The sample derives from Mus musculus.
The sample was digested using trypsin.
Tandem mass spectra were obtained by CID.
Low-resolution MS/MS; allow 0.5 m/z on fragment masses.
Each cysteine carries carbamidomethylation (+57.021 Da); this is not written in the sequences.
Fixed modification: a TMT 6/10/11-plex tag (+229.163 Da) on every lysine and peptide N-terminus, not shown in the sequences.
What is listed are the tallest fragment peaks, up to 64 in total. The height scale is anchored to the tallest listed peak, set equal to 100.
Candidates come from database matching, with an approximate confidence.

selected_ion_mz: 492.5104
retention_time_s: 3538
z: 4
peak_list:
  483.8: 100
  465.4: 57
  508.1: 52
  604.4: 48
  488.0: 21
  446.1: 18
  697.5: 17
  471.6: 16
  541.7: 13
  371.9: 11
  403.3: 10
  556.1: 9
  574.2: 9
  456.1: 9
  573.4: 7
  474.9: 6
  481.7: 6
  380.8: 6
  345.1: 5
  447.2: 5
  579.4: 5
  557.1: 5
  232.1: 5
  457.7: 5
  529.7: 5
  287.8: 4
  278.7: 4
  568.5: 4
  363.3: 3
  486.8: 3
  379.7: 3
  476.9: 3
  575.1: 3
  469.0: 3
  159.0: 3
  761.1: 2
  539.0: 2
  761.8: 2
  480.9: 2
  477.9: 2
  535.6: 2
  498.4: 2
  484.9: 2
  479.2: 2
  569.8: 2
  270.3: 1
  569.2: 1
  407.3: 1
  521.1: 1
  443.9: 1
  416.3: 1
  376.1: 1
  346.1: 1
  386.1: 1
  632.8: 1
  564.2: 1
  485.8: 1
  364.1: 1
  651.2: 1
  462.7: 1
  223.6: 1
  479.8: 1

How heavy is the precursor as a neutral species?
That works out to 1966.012 Da: (m/z − 1.00728) × 4.

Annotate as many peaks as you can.
y_2 232.1, y_3 345.1, y_4 446.1, y_5 574.2, y_8²⁺ 480.9, b_8²⁺ 604.4, b_8³⁺ 403.3, b_9²⁺ 697.5, b_9³⁺ 465.4, b_10³⁺ 508.1, b_11³⁺ 541.7, y_5-H2O 556.1, y_8-H2O²⁺ 471.6, prec-H2O⁴⁺ 488.0, imm. W 159.0, y_4 13C 447.2, y_5 13C 575.1

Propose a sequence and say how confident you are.
RNPHSWEAWQTLGR
Certainty: very strong

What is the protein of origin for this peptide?
Tetratricopeptide repeat protein 33 (Ttc33, Q9D6K7), residues 122 to 135.

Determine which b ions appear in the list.
b8, b9, b10 and b11.